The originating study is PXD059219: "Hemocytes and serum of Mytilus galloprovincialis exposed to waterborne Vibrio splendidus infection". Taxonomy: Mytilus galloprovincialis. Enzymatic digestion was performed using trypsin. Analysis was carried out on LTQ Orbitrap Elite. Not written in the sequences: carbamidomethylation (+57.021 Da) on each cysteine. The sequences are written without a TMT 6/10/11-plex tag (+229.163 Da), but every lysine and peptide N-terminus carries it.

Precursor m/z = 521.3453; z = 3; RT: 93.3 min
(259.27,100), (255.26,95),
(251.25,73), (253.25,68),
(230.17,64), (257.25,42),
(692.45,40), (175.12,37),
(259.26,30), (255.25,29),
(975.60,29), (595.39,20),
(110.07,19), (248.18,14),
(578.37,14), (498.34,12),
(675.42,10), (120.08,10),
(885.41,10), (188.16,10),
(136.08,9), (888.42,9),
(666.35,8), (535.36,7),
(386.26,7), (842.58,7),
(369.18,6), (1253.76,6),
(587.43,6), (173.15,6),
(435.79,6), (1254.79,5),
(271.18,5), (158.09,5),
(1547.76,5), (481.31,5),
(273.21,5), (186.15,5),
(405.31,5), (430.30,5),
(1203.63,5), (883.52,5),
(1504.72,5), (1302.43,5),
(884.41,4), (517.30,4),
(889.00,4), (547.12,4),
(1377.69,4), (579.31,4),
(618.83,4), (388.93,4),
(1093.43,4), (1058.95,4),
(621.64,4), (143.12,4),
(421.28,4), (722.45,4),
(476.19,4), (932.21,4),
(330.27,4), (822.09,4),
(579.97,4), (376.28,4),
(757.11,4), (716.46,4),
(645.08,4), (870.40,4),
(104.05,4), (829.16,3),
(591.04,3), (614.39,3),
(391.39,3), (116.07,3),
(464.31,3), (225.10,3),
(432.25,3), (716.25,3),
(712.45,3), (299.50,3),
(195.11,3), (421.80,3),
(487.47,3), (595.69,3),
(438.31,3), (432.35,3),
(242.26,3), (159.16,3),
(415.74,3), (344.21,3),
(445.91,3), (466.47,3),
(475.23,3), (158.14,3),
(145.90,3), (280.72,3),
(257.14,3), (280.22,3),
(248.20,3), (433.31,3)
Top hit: KPSVPPPLLR
Chance of being right: 99%
Elemental formula: C68[13C]8H130N16[15N]2O16; Error: +1.2 ppm; Bond coverage: 6 of 9; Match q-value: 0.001; Observed mass: 1561.014 Da
Fragment ions:
158.09  y1-NH3+
175.12  y1+
230.17  whole tag
271.18  y2-NH3+
386.26  b3++
435.79  b4++
481.31  y4-NH3+
498.34  y4+
578.37  y5-NH3+
587.43  b1+
595.39  y5+
675.42  y6-NH3+
692.45  y6+
975.60  y9+